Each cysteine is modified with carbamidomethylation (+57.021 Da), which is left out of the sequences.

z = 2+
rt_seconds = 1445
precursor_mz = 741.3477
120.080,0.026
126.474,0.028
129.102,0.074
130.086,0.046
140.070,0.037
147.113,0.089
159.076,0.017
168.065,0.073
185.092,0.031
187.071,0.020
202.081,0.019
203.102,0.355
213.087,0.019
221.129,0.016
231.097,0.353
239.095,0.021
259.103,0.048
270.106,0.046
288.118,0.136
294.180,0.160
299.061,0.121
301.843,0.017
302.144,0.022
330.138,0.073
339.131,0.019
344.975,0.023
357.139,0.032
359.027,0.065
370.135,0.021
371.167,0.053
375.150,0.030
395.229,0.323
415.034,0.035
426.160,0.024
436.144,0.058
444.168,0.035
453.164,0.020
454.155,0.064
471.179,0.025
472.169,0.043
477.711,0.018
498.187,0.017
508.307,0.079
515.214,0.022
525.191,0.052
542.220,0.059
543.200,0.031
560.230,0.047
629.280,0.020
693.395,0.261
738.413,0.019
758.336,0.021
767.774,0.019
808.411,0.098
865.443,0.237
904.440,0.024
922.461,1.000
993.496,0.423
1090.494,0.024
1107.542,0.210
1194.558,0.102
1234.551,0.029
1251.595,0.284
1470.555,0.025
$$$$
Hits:
1. TEGSNAGGDGQITFK, very high, 99%
Modifications: none; Chemical formula: C61H96N18O25; Theoretical neutral mass: 1480.6794 Da; Precursor mass error: +1.0 ppm; Intensity explained: 83%; Bonds covered: 12 of 14; Source protein: Deubiquitination-protection protein dph1 (SMACR_00410, A0A8S8ZWH7); Location: 2-16; Protein's organism: Sordaria macrospora
Interpreted peaks:
y9: 922.461
y10: 993.496
a2: 203.102
b2: 231.097
y3: 395.229
y13: 1251.595
y6: 693.395
y8: 865.443
y11: 1107.542
y2: 294.180
b3: 288.118
y12: 1194.558
y7: 808.411
y1: 147.113
y4: 508.307
y1-18: 129.102
GSNA internal: 330.138
b6-18: 542.220
GSN internal: 259.103
b6: 560.230
b3-18: 270.106
y1-17: 130.086
b5-17: 472.169
b4-18: 357.139
b6-17: 543.200
b4: 375.150
y13-17: 1234.551
imm F: 120.080
b5-18: 471.179
y9-18: 904.440
EG internal: 187.071
b2-18: 213.087
SN internal: 202.081
EG-28 internal: 159.076

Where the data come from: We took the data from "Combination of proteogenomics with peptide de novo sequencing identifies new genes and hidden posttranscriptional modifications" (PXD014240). Origin (species): Sordaria macrospora. Proteogenomics study refining the genome annotation of the model fungus Sordaria macrospora by combining database searches, six-frame translation and de novo peptide sequencing. Wild-type mycelium was grown in different media (BMM, CM, SWG) and for different times (2 to 7 days) to cover developmental and physiological states, including detection of A-to-I RNA editing events. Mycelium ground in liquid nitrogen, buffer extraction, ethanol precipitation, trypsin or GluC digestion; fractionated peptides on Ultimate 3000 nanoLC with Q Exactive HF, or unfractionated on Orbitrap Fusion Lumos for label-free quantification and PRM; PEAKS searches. The sample: strain: R19027 (wild type); genotype: wild type; genome: PRJNA391581; material: mycelium; time: 7 days; medium: BMM liquid medium; method: trypsin digestion, pH 8. Proteins were cut into peptides with trypsin.